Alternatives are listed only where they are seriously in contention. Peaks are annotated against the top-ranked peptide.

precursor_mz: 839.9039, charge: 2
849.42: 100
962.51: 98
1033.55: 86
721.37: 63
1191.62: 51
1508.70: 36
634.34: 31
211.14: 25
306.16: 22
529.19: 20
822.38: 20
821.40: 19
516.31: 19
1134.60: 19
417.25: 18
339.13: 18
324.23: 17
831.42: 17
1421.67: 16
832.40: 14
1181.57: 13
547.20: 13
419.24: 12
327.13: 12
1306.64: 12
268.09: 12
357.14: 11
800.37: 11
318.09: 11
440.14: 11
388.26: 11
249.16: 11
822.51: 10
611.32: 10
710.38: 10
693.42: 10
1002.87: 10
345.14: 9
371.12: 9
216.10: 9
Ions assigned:
int QS 216.10
y2 306.16
int SDD 318.09
int DGTA 345.14
y3 419.24
y5 634.34
y6 721.37
y7-H2O 831.42
y7-NH3 832.40
y7 849.42
y8 962.51
y9 1033.55
y10 1134.60
y11 1191.62
y12 1306.64
y13 1421.67
y14 1508.70
Putative IDs: {"AVSDDGTAIQSSQIMR": 0.99}
PTMs: none; Calculated monoisotopic mass: 1677.7992 Da; Backbone bonds with an ion: 12 of 15; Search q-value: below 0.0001; Protein: Dihydroorotase (pyrC, Q8KDK5); Protein positions: 152-167; Protein's organism: Chlorobaculum tepidum; Observed mass: 1677.793 Da

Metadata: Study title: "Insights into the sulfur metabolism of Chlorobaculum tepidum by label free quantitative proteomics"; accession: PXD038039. The sample material stems from Chlorobaculum tepidum TLS. Sample details: material: whole cell lysate; time: 20 hours post incubation. Protease for the digest: trypsin. The fragmentation method was HCD.